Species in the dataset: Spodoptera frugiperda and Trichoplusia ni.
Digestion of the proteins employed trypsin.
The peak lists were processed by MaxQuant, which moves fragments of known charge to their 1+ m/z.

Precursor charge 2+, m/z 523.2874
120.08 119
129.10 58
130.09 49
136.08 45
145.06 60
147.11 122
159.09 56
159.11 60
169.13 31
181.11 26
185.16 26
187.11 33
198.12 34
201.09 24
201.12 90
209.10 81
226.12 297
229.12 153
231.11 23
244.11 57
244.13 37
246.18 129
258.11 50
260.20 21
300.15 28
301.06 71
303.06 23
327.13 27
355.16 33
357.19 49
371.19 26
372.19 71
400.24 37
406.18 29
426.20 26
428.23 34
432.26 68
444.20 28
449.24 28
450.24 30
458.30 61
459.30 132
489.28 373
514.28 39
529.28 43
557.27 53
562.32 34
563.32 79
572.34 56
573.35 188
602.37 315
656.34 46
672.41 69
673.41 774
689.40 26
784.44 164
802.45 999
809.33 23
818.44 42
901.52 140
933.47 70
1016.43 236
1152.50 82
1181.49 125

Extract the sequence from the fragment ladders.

Converting the precursor at m/z 523.2874 (2+) to neutral mass gives 1044.560 Da.

y ladder, read from the C-terminal end, beginning with water plus a proton (19.018):
y1 147.11: +128.09 = K
y2 246.18: +99.07 = V
y3 432.26: +186.08 = W
y4 489.28: +57.02 = G
y5 602.37: +113.09 = L/I
y6 673.41: +71.04 = A
y7 802.45: +129.04 = E
y8 901.52: +99.07 = V
Subtract the last y ion from the whole peptide (MH+): 144.05 = a gap (could be G + S, in either order)

Beginning at a proton (1.007), read the b ions from the N-terminus:
b2 145.06: +144.05 = a gap (could be G + S, in either order)
b3 244.13: +99.07 = V

Putting the steps together: <gap 144.05>VEALGWVK. This is not a full sequence. Read L as L or I.

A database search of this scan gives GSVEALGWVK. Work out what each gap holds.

144.05 = GS (calculated 144.053)
The whole peptide comes to 1044.560 Da, against 1044.560 measured.

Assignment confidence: confident
Interpreted peaks: 147.11 (y1); 246.18 (y2); 432.26 (y3); 489.28 (y4); 602.37 (y5); 673.41 (y6); 802.45 (y7); 901.52 (y8); 145.06 (b2); 244.13 (b3); 129.10 (y1-H2O); 130.09 (y1-NH3); 784.44 (y7-H2O); 226.12 (b3-H2O); 355.16 (b4-H2O); 426.20 (b5-H2O); 514.28 (prec-H2O++); 159.11 (int(SV-CO)); 187.11 (int(SV)); 201.09 (int(EA)); 201.12 (int(VE-CO)); 229.12 (int(VE)); 300.15 (int(VEA)); 371.19 (int(EALG)); 428.23 (int(ALGW)); 159.09 (W immonium)